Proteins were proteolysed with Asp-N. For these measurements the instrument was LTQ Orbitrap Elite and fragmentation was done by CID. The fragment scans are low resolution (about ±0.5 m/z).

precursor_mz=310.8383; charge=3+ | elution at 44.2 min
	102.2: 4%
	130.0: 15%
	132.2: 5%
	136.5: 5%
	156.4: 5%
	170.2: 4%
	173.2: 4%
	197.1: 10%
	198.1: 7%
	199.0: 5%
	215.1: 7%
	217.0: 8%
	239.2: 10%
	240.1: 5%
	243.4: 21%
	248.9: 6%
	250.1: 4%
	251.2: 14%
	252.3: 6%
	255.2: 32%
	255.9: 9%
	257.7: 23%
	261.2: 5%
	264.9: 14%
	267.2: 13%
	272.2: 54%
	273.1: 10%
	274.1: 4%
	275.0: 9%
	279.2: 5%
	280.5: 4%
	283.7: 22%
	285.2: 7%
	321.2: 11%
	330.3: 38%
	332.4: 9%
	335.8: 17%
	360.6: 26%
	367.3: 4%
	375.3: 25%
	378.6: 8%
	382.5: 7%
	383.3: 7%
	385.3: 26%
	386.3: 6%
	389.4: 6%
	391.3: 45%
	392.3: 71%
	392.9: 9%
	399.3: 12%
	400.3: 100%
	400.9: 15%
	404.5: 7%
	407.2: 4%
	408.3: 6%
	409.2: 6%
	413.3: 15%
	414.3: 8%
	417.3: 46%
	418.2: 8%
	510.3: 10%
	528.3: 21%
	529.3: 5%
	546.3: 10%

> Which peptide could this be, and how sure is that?
* DRLEREL - 0.99

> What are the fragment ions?
y1: 132.2
b2-NH3: 255.2
b4++: 257.7
y2: 261.2
b2: 272.2
y5++: 330.3
b5++: 335.8
b3: 385.3
b3 iso1: 386.3
b6-H2O++: 391.3
y3-H2O or y6-H2O++: 399.3
b6++: 400.3
y6++: 408.3
y3: 417.3
y3 iso1: 418.2
y4: 546.3

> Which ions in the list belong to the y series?
y1, y2, y3, y4, y5 and y6.

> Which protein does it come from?
1,3-beta-glucan synthase component bgs4 (bgs4, O74475), residues 1047 to 1053.

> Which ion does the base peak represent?
m/z 400.3 is due to b6++, that is, the first 6 residues (DRLERE), charge 2+.

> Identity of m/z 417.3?
You are looking at y3 at m/z 417.3, which corresponds to the last 3 residues (REL), charge 1+.